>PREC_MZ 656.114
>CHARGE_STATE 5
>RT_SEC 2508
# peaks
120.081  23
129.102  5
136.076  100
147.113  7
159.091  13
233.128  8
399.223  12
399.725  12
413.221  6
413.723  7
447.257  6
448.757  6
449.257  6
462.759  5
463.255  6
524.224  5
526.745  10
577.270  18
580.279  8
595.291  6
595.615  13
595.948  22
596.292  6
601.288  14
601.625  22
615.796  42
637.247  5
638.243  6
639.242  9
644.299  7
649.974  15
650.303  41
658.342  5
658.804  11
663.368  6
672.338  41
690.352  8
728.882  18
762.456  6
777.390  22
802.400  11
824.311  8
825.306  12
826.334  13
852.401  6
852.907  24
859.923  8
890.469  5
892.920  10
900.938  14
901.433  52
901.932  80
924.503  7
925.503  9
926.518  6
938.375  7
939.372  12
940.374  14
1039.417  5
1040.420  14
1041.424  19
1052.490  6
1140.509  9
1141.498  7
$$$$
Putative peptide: LEGSHQHIQEALIFDNQYTSYTM[Oxidation]EHLR, 90%
Modified residues: oxidation on M23
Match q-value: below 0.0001
Observed mass: 3275.534 Da
Order not fixed by the main ion series: L1-E10, F14-D15, N16-Q17, S20-Y21, T22-R27
Ions assigned:
- 120.08: Imm-F
- 136.08: Imm-Y
- 526.75: y8 2+
- 577.27: y9 2+
- 580.28: b10 2+
- 615.80: b11 2+
- 658.80: y10 2+
- 672.34: b12 2+
- 728.88: b13 2+
- 802.40: y6
- 859.92: b15 2+
- 1052.49: y8

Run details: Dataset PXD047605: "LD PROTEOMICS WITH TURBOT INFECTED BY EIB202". The sample was prepared from Scophthalmus maximus. Digestion was done with trypsin. Fragmentation: HCD; instrument: Q Exactive HF.